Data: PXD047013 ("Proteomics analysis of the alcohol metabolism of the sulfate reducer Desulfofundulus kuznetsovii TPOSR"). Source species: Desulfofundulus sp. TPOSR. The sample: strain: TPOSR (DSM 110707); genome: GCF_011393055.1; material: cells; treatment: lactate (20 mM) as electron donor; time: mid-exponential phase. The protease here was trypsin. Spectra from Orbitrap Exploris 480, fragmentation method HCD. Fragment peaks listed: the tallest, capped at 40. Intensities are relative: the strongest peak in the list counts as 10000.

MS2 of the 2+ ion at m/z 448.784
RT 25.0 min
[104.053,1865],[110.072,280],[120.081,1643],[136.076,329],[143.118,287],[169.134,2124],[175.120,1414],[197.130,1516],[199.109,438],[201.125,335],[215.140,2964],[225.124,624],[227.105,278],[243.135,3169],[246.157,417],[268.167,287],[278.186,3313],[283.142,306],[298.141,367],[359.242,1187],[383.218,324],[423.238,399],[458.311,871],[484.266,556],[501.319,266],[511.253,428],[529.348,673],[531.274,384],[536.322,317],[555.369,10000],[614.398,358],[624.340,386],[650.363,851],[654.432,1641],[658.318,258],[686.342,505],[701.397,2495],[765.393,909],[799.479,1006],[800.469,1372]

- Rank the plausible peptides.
  ELVPVIAR
Match probability: 99%

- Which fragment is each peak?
  int(VP-28) 169.13; y1 175.12; int(VP) 197.13; a2 215.14; b2-18 225.12; b2 243.14; y2 246.16; y5^2 278.19; y3 359.24; y4 458.31; y5 555.37; y6 654.43

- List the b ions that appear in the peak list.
  b2.

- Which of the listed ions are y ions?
  y1, y2, y3, y4, y5 and y6.

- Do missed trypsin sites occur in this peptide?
  There are none.